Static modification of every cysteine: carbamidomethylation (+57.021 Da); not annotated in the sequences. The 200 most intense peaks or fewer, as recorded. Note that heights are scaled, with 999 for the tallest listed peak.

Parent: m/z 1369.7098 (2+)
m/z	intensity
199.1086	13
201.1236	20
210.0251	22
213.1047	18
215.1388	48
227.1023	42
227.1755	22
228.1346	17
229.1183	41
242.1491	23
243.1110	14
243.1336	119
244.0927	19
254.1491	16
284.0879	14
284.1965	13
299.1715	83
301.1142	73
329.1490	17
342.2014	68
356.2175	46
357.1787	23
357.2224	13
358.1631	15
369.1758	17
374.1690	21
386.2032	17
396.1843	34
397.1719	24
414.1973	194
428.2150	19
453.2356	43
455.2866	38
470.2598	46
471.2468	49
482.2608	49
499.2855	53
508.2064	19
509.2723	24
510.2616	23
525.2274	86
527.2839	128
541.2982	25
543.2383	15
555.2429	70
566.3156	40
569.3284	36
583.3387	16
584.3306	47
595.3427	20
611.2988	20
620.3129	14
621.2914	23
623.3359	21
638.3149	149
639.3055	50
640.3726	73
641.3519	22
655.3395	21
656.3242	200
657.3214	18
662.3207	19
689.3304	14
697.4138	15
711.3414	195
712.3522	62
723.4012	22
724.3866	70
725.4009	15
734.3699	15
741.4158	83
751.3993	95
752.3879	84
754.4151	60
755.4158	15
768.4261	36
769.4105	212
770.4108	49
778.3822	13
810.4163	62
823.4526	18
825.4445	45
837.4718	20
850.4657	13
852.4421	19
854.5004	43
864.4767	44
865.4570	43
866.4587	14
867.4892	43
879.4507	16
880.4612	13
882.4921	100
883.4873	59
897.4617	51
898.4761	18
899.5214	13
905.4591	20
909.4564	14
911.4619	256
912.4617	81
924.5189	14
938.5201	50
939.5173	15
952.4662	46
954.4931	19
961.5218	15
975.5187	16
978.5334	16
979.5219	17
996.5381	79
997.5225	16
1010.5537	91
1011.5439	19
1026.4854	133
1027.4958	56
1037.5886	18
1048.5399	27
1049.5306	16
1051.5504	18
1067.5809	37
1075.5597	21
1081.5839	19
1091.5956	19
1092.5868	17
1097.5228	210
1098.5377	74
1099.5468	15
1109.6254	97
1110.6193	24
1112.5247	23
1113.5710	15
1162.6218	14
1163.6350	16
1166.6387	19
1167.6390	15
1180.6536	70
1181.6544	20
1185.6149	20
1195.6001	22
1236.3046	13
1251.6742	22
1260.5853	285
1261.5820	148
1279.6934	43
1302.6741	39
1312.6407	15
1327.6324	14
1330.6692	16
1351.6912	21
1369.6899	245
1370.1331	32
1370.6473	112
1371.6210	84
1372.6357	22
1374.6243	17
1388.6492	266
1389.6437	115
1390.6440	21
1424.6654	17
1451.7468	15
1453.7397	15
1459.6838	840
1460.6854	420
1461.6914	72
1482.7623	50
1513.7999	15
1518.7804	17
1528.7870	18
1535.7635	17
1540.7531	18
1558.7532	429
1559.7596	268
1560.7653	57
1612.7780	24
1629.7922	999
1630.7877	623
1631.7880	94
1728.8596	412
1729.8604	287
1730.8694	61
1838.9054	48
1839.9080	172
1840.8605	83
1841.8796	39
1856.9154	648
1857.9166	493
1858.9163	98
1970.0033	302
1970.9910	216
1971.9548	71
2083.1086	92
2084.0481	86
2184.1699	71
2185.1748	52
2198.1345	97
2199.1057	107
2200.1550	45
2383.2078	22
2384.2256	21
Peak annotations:
internal PE-CO: 199.1086
internal TV: 201.1236
a2: 215.1388
internal PE: 227.1023
internal LI: 227.1755
internal QV: 228.1346
internal DL: 229.1183
internal IQ: 242.1491
b2: 243.1336
internal QD: 244.0927
internal IGQ: 299.1715
internal GQD: 301.1142
y2: 329.1490
internal DLI: 342.2014
b3: 356.2175
internal QDL: 357.1787
internal TVR: 357.2224
internal PEF: 374.1690
internal IGQD: 414.1973
internal EIGQ: 428.2150
internal QDLI: 470.2598
b5: 541.2982
y4: 555.2429
b6-H2O: 638.3149
b6-NH3: 639.3055
b6: 656.3242
b6 isotope: 657.3214
y5: 711.3414
a7: 741.4158
b7-H2O: 751.3993
b7-NH3: 752.3879
b7: 769.4105
b7 isotope: 770.4108
y6: 810.4163
a8: 854.5004
b8-H2O: 864.4767
b8-NH3: 865.4570
b8-NH3 isotope: 866.4587
b8: 882.4921
y7: 911.4619
y7 isotope: 912.4617
b9: 1010.5537
y8: 1026.4854
y8 isotope: 1027.4958
b10-H2O: 1091.5956
y9: 1097.5228
b10: 1109.6254
b10 isotope: 1110.6193
b11-NH3: 1163.6350
b11: 1180.6536
b11 isotope: 1181.6544
y10: 1260.5853
y10 isotope: 1261.5820
y11-NH3: 1371.6210
y11-NH3 isotope: 1372.6357
y11: 1388.6492
y11 isotope: 1389.6437
y11 2nd isotope: 1390.6440
y12: 1459.6838
y12 isotope: 1460.6854
y12 2nd isotope: 1461.6914
y13-H2O: 1540.7531
y13: 1558.7532
y13 isotope: 1559.7596
y13 2nd isotope: 1560.7653
y14-NH3: 1612.7780
y14: 1629.7922
y14 isotope: 1630.7877
y14 2nd isotope: 1631.7880
y15: 1728.8596
y15 isotope: 1729.8604
y15 2nd isotope: 1730.8694
y16-H2O: 1838.9054
y16-NH3: 1839.9080
y16: 1856.9154
y16 isotope: 1857.9166
y16 2nd isotope: 1858.9163
y17: 1970.0033
y17 isotope: 1970.9910
y18: 2083.1086
b20: 2184.1699
b20 isotope: 2185.1748
y19: 2198.1345
y21: 2383.2078
y21 isotope: 2384.2256
Leading candidate: LEIGQDLIQVAVAQYADTVRPEFY
Assignment confidence: 0.99
Modifications: none
Molecular formula: C125H192N30O39
Calculated monoisotopic mass: 2737.3963 Da
Precursor neutral mass: 2737.405 Da
Order not fixed by the main ion series: L1-E2, G4-Q5, P21-E22, F23-Y24

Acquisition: The biological source of the sample is Homo sapiens. Sample conditions: material: lung tissue; clinical group: adjacent non-malignant lung tissue; method: nanoLC-MS/MS, Q Exactive Plus, data-dependent, label-free. Tandem mass spectra were obtained by HCD.